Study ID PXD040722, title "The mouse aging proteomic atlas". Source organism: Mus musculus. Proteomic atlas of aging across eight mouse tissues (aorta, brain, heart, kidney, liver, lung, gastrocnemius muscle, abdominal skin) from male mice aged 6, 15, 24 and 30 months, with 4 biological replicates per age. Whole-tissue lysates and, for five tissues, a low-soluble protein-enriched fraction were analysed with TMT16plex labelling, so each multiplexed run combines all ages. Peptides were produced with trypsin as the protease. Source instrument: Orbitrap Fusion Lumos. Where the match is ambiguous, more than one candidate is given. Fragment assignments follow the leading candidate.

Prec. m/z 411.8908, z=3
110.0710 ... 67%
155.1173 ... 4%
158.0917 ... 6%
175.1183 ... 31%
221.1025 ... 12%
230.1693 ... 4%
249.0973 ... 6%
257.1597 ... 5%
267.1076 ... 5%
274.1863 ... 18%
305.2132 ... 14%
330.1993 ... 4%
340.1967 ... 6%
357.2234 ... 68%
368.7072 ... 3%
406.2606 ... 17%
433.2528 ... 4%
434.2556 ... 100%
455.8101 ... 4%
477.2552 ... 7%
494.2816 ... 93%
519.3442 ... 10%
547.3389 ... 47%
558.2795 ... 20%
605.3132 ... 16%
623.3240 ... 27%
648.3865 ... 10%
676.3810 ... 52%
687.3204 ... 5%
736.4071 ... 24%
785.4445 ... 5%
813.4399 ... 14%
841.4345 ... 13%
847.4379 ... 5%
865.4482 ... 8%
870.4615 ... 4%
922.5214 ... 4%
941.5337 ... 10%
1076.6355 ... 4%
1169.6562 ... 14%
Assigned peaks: {"110.0710": "imm H", "158.0917": "y1-NH3", "175.1183": "y1", "249.0973": "int. EH-H2O", "257.1597": "y2-NH3", "267.1076": "int. EH", "274.1863": "y2", "305.2132": "whole tag", "357.2234": "y3-CH4SO", "406.2606": "a1", "434.2556": "b1", "494.2816": "y4-CH4SO", "519.3442": "a2", "547.3389": "b2", "558.2795": "y4", "623.3240": "y5-CH4SO", "648.3865": "a3", "676.3810": "b3", "687.3204": "y5", "736.4071": "y6-CH4SO", "785.4445": "a4", "813.4399": "b4"}
Hits:
1. (+304.21)-ELEHM(+15.99)VR (almost certain, 99%)
Modified residues: a TMTpro tag on the N-terminus and oxidation on M5 | Formula: C46[13C]7H89N13[15N]2O16S | Intensity explained: 84% | Bonds covered: 6 of 6 | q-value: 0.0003 | From protein: D-aminoacyl-tRNA deacylase 1 (Dtd1, Q9DD18) | Position in protein: 41-47 | Residues the ladder does not order: none